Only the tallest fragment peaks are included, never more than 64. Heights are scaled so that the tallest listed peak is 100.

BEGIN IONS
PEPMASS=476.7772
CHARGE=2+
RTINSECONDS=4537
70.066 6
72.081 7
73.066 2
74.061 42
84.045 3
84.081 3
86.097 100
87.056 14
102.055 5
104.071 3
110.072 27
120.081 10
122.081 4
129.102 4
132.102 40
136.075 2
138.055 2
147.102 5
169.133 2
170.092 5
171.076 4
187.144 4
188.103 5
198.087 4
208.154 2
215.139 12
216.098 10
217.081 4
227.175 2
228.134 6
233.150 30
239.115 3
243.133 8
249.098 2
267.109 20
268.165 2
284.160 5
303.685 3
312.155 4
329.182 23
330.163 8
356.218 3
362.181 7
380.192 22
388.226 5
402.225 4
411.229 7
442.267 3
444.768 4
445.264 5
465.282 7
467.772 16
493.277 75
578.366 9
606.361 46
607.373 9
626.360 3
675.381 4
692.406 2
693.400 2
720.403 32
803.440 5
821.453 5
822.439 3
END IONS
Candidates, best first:
1. HELLINTL (prob. 99%)
PTMs: none | Elemental formula: C43H73N11O13 | Error: +1.0 ppm | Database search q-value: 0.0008 | Neutral mass: 951.540 Da
Identified fragments:
mz,ion
132.102,y1
233.150,y2
267.109,b2
380.192,b3
493.277,b4
606.361,b5
303.685,b5 2+
720.403,b6
821.453,b7
411.229,b7 2+
215.139,y2-H2O
329.182,y3-H2O
330.163,y3-NH3
442.267,y4-H2O
249.098,b2-H2O
362.181,b3-H2O
803.440,b7-H2O
402.225,b7-H2O 2+
239.115,a2
465.282,a4
578.366,a5
692.406,a6
467.772,precursor-H2O 2+
188.103,int. NT-CO
198.087,int. NT-H2O
216.098,int. NT
227.175,int. LL
228.134,int. IN
243.133,int. EL
356.218,int. ELL
74.061,imm. T
84.045,imm. E-H2O
86.097,imm. L/I
87.056,imm. N
102.055,imm. E
110.072,imm. H

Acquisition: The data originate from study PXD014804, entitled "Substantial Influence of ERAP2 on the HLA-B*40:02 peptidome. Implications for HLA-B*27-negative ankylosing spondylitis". Origin (species): Homo sapiens. Experimental condition: strain: HMy2.C1R transfected with HLA-B*40:02; material: B lymphoblastoid cells; extract: HLA class I-bound peptides (W6/32 immunoaffinity, acid elution). No protease was added before measurement. Instrument and fragmentation method: Q Exactive, HCD.